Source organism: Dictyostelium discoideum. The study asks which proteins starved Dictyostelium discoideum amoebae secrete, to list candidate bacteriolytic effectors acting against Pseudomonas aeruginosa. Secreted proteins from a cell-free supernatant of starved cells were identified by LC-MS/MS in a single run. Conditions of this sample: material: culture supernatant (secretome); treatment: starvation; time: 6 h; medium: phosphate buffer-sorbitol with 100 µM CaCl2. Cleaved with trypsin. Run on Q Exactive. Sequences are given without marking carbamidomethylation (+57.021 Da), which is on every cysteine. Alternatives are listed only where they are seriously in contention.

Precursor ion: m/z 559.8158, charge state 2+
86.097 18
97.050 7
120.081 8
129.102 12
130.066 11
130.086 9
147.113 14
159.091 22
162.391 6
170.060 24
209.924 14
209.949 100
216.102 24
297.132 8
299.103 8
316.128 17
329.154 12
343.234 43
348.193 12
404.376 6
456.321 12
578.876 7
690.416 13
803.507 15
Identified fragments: {"147.113": "y(1)", "343.234": "y(3)", "456.321": "y(4)", "690.416": "y(6)", "803.507": "y(7)", "316.128": "b(2)", "129.102": "y(1)-H2O", "130.086": "y(1)-NH3", "348.193": "internal LYA", "86.097": "imm L/I", "159.091": "imm W"}
What it could be:
#1 WELYALPVK (firm, 99%)
Chemical formula: C56H83N11O13
Precursor mass error: -0.1 ppm
Intensity explained: 44%
Cleavages seen: 5 of 8
Source protein: Discoidin-2 (dscE, P42530)
Protein positions: 149-157
Neutral mass: 1117.617 Da
Order not fixed by the main ion series: W1-E2, Y4-A5, P7-V8